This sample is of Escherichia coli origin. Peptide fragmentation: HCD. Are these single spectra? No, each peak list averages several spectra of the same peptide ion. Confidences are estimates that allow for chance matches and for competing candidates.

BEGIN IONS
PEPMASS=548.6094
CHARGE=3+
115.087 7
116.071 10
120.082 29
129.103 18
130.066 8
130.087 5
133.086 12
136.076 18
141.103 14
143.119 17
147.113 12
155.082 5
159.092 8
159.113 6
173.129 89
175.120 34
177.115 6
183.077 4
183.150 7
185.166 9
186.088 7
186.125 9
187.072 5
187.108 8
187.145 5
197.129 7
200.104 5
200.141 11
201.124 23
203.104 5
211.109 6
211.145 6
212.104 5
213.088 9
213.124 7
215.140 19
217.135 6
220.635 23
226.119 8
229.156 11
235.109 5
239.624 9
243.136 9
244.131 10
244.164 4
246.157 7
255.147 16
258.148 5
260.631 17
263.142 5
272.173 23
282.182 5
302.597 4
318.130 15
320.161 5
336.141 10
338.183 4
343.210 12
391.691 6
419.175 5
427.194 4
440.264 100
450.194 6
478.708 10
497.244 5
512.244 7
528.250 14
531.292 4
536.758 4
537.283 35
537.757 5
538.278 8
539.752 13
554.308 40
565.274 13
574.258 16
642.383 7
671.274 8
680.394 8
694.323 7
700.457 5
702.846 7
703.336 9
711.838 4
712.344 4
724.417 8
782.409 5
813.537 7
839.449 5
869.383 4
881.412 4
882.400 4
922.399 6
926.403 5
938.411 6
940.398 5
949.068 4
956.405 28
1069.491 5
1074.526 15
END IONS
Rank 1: SLGQF[Nitro]NLDGINPAPR - firm, 99%
Modifications: nitration on F5; Elemental formula: C70H110N22O24; Monoisotopic mass: 1642.8063 Da; Backbone bonds with an ion: 9 of 14; Protein match: Chaperone protein DnaK (dnaK, P0A6Y8); Organism: Escherichia coli; Order taken from the database: S1-L2, Q4-L7, G9-I10
Interpreted peaks: y1 175.120; y2 272.173; y3 343.210; y4 440.264; y4++ 220.635; y5 554.308; y7 724.417; y8 839.449; b2 201.124; b3 258.148; y2-NH3 255.147; y5-NH3 537.283; a2 173.129; immonium F 120.082; y5-NH3 isotope 538.278